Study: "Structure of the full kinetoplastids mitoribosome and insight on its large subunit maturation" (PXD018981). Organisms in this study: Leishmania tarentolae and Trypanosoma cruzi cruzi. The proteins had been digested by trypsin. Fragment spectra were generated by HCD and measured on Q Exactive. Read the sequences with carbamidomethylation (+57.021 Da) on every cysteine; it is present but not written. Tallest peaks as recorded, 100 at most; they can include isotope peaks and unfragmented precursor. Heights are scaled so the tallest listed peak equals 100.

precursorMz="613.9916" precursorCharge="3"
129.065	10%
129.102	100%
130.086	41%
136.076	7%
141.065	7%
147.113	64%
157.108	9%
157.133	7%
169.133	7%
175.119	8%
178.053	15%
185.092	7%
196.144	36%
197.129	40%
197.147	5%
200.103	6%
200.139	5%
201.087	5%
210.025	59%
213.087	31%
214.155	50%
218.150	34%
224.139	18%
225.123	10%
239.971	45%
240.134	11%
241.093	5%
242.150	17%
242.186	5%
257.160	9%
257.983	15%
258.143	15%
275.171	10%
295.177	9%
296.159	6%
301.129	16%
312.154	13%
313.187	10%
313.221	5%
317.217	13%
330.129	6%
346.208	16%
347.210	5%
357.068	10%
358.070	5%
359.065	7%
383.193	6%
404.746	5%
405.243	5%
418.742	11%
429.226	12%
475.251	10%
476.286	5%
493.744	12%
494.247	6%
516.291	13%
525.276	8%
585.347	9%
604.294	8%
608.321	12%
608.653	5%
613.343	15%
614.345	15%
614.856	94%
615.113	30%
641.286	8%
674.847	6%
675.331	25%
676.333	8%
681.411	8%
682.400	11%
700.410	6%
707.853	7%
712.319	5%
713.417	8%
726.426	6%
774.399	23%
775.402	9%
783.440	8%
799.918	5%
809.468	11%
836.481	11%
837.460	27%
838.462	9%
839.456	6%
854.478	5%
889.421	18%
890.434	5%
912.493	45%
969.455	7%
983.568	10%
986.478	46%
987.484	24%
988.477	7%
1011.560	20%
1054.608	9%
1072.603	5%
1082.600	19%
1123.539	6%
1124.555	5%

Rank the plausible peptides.
QLALKYHPDVAEEAQK
Match confidence: 99%

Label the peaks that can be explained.
ion	m/z
y1-H2O	129.102
y1	147.113
a2	214.155
y9	986.478
y1-NH3	130.086
b7-NH3	837.460
y6	675.331
y9 isotope	987.484
y7	774.399
b2-H2O	224.139
y8	889.421
b2	242.150
y3	346.208
y2-NH3	258.143
int(PDV)	312.154
y9²⁺	493.744
int(KYH)	429.226
precursor-NH3³⁺	608.321
b7-H2O	836.481
b7-H2O²⁺	418.742
y2	275.171
b3	313.187
b2-NH3	225.123
y4	475.251
y2-H2O	257.160
b3-H2O	295.177
b7-NH3 isotope	838.462
y7 isotope	775.402
y6 isotope	676.333
y5	604.294
b9-NH3²⁺	525.276
y12²⁺	707.853
y9-NH3	969.455
imm Y	136.076
int(PDVA)	383.193
b3-NH3	296.159
int(AEE)	330.129
b6-NH3	700.410
y9²⁺ isotope	494.247
b12-NH3²⁺	674.847
y10	1123.539
int(ALK)	313.221
y14²⁺	799.918
precursor-NH3³⁺ isotope	608.653
int(ALKY)	476.286
y3 isotope	347.210
Another precursor seems to contribute: RPYVPLGEVAK, charge 2, m/z 614.86; its peaks: y2 218.150, y3 317.217, b4 516.291, b5 613.343, y7 713.417, b6 726.426, b8 912.493, b9 1011.560, y10 1072.603, b10 1082.600